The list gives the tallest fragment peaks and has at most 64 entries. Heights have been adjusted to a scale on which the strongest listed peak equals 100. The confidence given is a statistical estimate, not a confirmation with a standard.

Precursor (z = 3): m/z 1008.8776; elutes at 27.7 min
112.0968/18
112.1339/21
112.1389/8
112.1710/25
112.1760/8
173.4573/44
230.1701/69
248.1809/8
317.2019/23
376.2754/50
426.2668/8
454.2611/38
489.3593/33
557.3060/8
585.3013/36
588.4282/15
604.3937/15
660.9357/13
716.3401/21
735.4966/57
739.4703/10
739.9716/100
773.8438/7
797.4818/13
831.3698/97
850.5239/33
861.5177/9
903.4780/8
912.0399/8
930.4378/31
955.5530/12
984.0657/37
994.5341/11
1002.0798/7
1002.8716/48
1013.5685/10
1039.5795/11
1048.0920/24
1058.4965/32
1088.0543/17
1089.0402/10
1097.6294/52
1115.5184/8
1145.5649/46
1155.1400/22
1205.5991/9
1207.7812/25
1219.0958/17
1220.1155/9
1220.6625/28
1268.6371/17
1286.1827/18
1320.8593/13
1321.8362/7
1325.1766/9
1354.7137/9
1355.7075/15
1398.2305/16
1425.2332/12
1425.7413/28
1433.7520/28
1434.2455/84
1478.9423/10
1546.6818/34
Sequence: (tmt)-SHMMDVQGSTQDSAIK(tmt)DFVLK(tmt) (almost certain)
Formula: C123[13C]12H221N30[15N]3O40S2
Monoisotopic mass: 3023.6029 Da
Precursor mass error: +2.7 ppm
Share of listed intensity explained: 75%
Cleavages seen: 19 of 20
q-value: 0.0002
Protein: Protein disulfide-isomerase A4 (PDIA4, P13667)
Residues: 371-391
Fragment ions:
y1: 376.2754
y2: 489.3593
y3: 588.4282
y4: 735.4966
y5: 850.5239
y6: 1207.7812
y6²⁺: 604.3937
y7: 1320.8593
y7²⁺: 660.9357
y9: 1478.9423
y9²⁺: 739.9716
y10²⁺: 797.4818
y11²⁺: 861.5177
y12²⁺: 912.0399
y13²⁺: 955.5530
y14²⁺: 984.0657
y15²⁺: 1048.0920
y16²⁺: 1097.6294
y17²⁺: 1155.1400
y18²⁺: 1220.6625
y19²⁺: 1286.1827
y20²⁺: 1354.7137
y20³⁺: 903.4780
b1: 317.2019
b2: 454.2611
b3: 585.3013
b4: 716.3401
b5: 831.3698
b6: 930.4378
b7: 1058.4965
b8: 1115.5184
b12: 1546.6818
b12²⁺: 773.8438
b16²⁺: 1088.0543
b17²⁺: 1145.5649
b18²⁺: 1219.0958
b19²⁺: 1268.6371
b20²⁺: 1325.1766
y15-NH3²⁺: 1039.5795
a2: 426.2668
a3: 557.3060
precursor-H2O³⁺: 1002.8716
whole tag: 230.1701

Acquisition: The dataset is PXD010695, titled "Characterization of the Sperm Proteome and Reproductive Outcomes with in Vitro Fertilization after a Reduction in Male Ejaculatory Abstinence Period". Source organism: Homo sapiens. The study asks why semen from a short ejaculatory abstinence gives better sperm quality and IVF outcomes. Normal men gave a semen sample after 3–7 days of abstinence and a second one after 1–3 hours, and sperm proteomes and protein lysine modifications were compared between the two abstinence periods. Experimental condition: material: sperm from semen; clinical group: normal. Protein cleavage by trypsin. Fragment spectra were generated by HCD and measured on Orbitrap Fusion.